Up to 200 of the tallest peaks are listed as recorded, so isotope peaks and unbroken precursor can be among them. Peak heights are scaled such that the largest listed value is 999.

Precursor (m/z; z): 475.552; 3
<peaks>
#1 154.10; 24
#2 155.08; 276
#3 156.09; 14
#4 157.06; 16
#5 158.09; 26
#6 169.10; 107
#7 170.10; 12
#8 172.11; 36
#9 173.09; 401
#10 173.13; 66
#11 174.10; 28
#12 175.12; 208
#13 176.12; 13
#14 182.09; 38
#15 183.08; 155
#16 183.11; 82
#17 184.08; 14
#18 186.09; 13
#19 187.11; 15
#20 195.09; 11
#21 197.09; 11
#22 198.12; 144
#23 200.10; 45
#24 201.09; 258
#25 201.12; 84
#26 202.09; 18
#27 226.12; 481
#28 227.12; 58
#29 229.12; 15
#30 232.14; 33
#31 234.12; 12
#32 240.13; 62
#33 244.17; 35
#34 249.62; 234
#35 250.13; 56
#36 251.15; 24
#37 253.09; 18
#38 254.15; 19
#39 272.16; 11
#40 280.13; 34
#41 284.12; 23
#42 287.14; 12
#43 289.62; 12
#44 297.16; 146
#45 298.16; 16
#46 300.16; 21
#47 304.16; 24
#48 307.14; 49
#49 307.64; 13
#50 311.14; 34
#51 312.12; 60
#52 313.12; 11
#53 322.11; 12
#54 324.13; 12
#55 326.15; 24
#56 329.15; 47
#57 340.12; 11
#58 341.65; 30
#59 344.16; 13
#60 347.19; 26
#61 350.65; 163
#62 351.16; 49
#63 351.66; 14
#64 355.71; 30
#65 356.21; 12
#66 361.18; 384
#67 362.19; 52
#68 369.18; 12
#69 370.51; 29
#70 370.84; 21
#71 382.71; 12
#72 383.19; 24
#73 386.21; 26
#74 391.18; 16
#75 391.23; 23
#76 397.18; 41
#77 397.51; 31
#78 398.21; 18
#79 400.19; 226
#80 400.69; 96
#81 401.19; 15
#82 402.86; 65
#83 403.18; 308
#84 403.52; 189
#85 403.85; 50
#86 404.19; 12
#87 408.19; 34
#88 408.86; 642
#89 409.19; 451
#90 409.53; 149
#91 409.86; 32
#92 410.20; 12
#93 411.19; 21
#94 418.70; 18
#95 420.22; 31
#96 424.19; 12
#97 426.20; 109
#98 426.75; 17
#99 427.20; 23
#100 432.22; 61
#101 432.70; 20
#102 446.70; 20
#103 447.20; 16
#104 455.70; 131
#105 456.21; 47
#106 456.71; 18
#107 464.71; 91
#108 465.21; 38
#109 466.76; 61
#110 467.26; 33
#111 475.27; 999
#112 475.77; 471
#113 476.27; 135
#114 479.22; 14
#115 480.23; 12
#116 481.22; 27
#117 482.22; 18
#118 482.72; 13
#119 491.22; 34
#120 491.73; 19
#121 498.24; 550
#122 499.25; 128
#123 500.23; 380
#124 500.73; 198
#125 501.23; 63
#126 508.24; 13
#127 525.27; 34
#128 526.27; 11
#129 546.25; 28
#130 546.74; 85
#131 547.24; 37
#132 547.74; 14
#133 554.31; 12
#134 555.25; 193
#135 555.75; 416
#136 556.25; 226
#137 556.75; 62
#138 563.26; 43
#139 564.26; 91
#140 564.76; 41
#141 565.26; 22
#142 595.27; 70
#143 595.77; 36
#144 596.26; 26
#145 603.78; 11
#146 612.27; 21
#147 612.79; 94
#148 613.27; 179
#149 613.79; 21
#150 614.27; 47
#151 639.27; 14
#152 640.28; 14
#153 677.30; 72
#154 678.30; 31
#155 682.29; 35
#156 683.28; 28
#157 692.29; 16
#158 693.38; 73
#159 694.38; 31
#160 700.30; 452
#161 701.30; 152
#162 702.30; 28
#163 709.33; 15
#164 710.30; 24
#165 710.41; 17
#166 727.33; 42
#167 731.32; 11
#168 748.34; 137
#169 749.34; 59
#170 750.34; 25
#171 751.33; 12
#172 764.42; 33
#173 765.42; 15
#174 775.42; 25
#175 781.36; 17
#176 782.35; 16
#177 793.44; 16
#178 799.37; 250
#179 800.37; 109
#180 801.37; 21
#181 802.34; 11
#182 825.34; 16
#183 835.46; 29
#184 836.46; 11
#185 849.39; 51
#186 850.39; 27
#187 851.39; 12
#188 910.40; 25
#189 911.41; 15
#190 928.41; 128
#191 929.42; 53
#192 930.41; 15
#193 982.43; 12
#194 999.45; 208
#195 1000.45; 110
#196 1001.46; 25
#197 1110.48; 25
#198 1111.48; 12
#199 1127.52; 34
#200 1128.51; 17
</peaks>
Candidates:
1. EAPQAEVSDHGER [very high]
PTMs: none
Elemental formula: C57H89N19O24
Theoretical neutral mass: 1423.6328 Da
Intensity explained: 67%
Source protein: Guanine deaminase (SPO2956, Q5LP92)
Residues: 52-64
Species: Ruegeria pomeroyi
Residues the ladder does not order: E1-A2
Fragment matches: 158.09 y1-NH3; 169.10 int(AP); 170.10 int(AP) M+1; 172.11 int(QA-CO); 173.09 a2; 174.10 a2 M+1; 175.12 y1; 176.12 y1 M+1; 183.08 b2-H2O; 184.08 b2-H2O M+1; 187.11 int(VS); 195.09 int(HG); 198.12 int(PQ-CO); 200.10 int(QA); 201.09 b2; 202.09 b2 M+1; 226.12 int(PQ); 227.12 int(PQ) M+1; 229.12 int(EV); 249.62 y4 2+; 250.13 y4 2+ M+1; 253.09 int(DH); 280.13 b3-H2O; 287.14 y2-NH3; 297.16 int(APQ); 298.16 int(APQ) M+1; 300.16 int(AEV); 304.16 y2; 307.14 y5 2+; 307.64 y5 2+ M+1; 311.14 int(QAE-H2O); 322.11 int(SDH-H2O); 324.13 int(HGE); 329.15 int(QAE); 340.12 int(SDH); 341.65 y6-H2O 2+; 344.16 y3-NH3; 350.65 y6 2+; 351.16 y6 2+ M+1; 351.66 y6 2+ M+2; 361.18 y3; 362.19 y3 M+1; 391.18 y7-H2O 2+; 398.21 a4; 400.19 y7 2+; 400.69 y7 2+ M+1; 401.19 y7 2+ M+2; 408.19 b4-H2O; 408.86 y11 3+; 409.19 y11 3+ M+1; 409.53 y11 3+ M+2; 409.86 y11 3+ M+3; 426.20 b4; 427.20 b4 M+1; 455.70 y8-H2O 2+; 456.21 y8-H2O 2+ M+1; 456.71 y8-H2O 2+ M+2; 464.71 y8 2+; 465.21 y8 2+ M+1; 479.22 b5-H2O; 480.23 y4-H2O; 481.22 y4-NH3; 482.22 y4-NH3 M+1; 491.22 y9-H2O 2+; 491.73 y9-H2O 2+ M+1; 498.24 y4; 499.25 y4 M+1; 500.23 y9 2+; 500.73 y9 2+ M+1; 501.23 y9 2+ M+2; 525.27 int(PQAEV); 526.27 int(PQAEV) M+1; 555.25 y10-H2O 2+; 555.75 y10-NH3 2+; 556.25 y10-NH3 2+ M+1; 556.75 y10-NH3 2+ M+2; 564.26 y10 2+; 564.76 y10 2+ M+1; 565.26 y10 2+ M+2; 603.78 y11-H2O 2+; 612.79 y11 2+; 613.27 y5; 614.27 y5 M+1; 682.29 y6-H2O; 683.28 y6-NH3; 700.30 y6; 701.30 y6 M+1; 781.36 y7-H2O; 799.37 y7; 800.37 y7 M+1; 910.40 y8-H2O; 911.41 y8-H2O M+1; 928.41 y8; 929.42 y8 M+1; 930.41 y8 M+2; 982.43 y9-NH3; 999.45 y9; 1000.45 y9 M+1; 1001.46 y9 M+2; 1110.48 y10-NH3; 1111.48 y10-NH3 M+1; 1127.52 y10
Probable co-eluting peptide: VTANMAEGR (2+), giving 201.12 b2; 232.14 y2; 272.16 b3; 432.22 y4; 563.26 y5; 677.30 y6; 748.34 y7; 849.39 y8

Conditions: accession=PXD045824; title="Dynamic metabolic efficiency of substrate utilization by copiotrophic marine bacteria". Species listed for the study: Alteromonas macleodii and Ruegeria pomeroyi DSS-3. The peptides come from proteins digested with trypsin. MS instrument: Orbitrap Fusion.